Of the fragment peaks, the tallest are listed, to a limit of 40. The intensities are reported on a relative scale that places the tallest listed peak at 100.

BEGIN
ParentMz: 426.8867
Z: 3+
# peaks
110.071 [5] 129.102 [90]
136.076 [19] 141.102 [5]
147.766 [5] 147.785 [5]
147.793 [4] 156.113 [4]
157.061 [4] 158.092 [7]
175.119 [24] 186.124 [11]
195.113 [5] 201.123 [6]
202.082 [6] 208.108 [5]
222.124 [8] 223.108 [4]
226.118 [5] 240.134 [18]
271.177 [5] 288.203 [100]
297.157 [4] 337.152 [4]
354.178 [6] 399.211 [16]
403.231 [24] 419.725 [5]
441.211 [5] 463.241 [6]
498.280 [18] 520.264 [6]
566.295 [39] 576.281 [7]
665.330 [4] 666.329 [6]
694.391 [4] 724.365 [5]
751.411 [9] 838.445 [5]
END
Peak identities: 175.119 is y1, 288.203 is y2, 403.231 is y3, 566.295 is y4, 694.391 is y5, 751.411 is y6, 838.445 is y7, 419.725 is y7²⁺, 463.241 is y8²⁺, 520.264 is y9²⁺, 240.134 is b2, 354.178 is b3, 441.211 is b4, 158.092 is y1-NH3, 271.177 is y2-NH3, 222.124 is b2-H2O, 223.108 is b2-NH3, 337.152 is b3-NH3, 186.124 is internal-GK, 202.082 is internal-NS, 136.076 is imm(Y)
Proposed sequence: [Glu->pyro-Glu]-EKNSSGKYDLR [99%]
Molecular formula: C54H87N17O19
Explained intensity: 61%
Observed mass: 1277.638 Da
Stretches of unproven order: E1-K2

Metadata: The origin of the sample is Borreliella burgdorferi. Sample conditions: run type: fraction series; strain: B31-5A4; extract: total proteome, high pH reversed-phase fractionation; fraction: fraction 2.